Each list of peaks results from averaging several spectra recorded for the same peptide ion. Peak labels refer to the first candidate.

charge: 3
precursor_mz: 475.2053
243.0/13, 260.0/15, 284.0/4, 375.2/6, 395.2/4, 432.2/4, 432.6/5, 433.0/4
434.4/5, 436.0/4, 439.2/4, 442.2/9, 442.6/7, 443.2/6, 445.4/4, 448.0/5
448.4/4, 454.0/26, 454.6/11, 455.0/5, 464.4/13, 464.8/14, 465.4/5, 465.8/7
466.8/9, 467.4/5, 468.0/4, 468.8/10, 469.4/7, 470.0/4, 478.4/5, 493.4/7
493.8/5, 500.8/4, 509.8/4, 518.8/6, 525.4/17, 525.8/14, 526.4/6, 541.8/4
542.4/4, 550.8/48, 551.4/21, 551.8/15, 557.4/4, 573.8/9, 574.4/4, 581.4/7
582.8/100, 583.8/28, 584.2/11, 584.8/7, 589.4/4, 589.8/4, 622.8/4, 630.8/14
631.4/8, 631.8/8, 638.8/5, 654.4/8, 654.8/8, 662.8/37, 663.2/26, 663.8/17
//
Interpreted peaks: 260.0: b2, 375.2: b3, 468.8: y8++, 525.4: y9++, 581.4: y5, 582.8: y10++, 662.8: y11++
Candidate peptides:
#1 VC[Carbamidomethyl]DLM[Oxidation]AHM[Oxidation]ASKE [99%]
Modified residues: carbamidomethylation on C2, oxidation on M5 and oxidation on M8 | Chemical formula: C56H94N16O21S3 | Species: Danio rerio

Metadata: Species of origin: Danio rerio. Fragment ions were generated by CID. Fragment tolerance: 0.5 m/z.